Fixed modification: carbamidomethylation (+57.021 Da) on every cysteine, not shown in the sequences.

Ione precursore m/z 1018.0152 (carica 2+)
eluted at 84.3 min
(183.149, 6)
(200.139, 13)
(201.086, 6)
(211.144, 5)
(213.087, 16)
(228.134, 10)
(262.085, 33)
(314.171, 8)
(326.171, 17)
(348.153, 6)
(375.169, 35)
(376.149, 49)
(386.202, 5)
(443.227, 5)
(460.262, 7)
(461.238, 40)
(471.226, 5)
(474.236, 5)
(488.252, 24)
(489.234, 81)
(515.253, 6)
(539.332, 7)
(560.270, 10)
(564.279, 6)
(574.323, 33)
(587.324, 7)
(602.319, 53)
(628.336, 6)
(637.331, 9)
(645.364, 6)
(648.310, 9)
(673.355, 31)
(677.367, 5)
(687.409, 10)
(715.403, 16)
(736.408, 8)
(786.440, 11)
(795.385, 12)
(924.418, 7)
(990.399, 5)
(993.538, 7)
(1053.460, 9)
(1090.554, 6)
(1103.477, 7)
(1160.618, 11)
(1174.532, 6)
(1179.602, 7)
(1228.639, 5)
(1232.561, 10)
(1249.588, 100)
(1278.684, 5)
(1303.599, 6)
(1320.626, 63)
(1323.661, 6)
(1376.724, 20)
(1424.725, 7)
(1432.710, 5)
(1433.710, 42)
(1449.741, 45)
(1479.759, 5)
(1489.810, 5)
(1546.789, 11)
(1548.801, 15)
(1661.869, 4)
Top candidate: IPDYIIAPVEEFCNNIK, 99%
Modifications: only the fixed ones
Error: +1.3 ppm
Share of listed intensity explained: 64%
Backbone bonds with an ion: 10 of 16
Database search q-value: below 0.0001
From protein: Apolipophorins (100120378, A0A7M7G5E8)
Location: 2672-2688
Taxon: Nasonia vitripennis
Precursor neutral mass: 2034.016 Da
Residues whose order the peaks leave open: I1-P2, P8-V9, C13-K17
Matched peaks:
a2	183.149
internal NI-CO	200.139
b2	211.144
internal PD	213.087
internal NI	228.134
b3	326.171
internal PDY	376.149
a4	461.238
b4-H2O	471.226
b4	489.234
a5	574.323
b5	602.319
y5	648.310
internal PDYIIA	673.355
a6	687.409
b6	715.403
b7	786.440
y6	795.385
y7	924.418
y8	1053.460
y10-NH3	1232.561
y10	1249.588
y11-NH3	1303.599
y11	1320.626
y12	1433.710
y13	1546.789

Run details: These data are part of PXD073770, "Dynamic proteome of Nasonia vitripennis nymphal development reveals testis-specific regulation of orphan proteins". In terms of species, the sample is from Nasonia vitripennis. Protease used: trypsin. The spectra were recorded on Q Exactive HF.